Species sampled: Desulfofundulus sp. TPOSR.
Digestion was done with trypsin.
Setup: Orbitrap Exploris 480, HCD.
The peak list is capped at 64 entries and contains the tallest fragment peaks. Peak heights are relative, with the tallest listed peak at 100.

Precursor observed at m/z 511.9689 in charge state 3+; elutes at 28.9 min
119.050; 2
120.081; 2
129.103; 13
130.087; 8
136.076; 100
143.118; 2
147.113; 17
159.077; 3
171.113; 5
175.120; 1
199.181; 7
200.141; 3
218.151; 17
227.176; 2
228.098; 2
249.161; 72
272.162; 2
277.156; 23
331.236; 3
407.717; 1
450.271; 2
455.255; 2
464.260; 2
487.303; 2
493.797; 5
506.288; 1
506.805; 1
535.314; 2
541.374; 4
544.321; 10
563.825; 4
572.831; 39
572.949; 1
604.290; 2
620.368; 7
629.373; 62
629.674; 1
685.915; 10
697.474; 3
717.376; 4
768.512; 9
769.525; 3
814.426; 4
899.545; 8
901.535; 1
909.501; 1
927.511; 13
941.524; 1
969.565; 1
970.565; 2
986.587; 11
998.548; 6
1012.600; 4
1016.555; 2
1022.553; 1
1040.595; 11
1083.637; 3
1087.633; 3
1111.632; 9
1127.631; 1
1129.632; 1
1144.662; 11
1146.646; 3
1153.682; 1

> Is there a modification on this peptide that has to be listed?
Modifications to report: none.

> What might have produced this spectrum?
YLLGTSMARPLIAK, 99%

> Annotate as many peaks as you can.
147.113	y1+
218.151	y2+
331.236	y3+
541.374	y5+
697.474	y6+
768.512	y7+
899.545	y8+
986.587	y9+
493.797	y9++
1087.633	y10+
544.321	y10++
1144.662	y11+
572.831	y11++
629.373	y12++
685.915	y13++
277.156	b2+
129.103	y1-H2O+
130.087	y1-NH3+
200.141	y2-H2O+
969.565	y9-NH3+
535.314	y10-H2O++
1127.631	y11-NH3+
563.825	y11-H2O++
620.368	y12-H2O++
249.161	a2+
506.288	prec-NH3+++
143.118	int. LG-CO
159.077	int. GT
171.113	int. LG
199.181	int. LL-CO
227.176	int. LL
272.162	int. LGT
136.076	Y immonium

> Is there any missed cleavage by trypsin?
No missed cleavages.

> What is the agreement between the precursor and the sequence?
Against the calculated m/z of 511.9656, the error is +6.5 ppm.

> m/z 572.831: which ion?
The signal at m/z 572.831 corresponds to y11++, namely the last 11 residues (GTSMARPLIAK), charge 2+.

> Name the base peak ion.
m/z 136.076 = Y immonium; the immonium ion of tyrosine.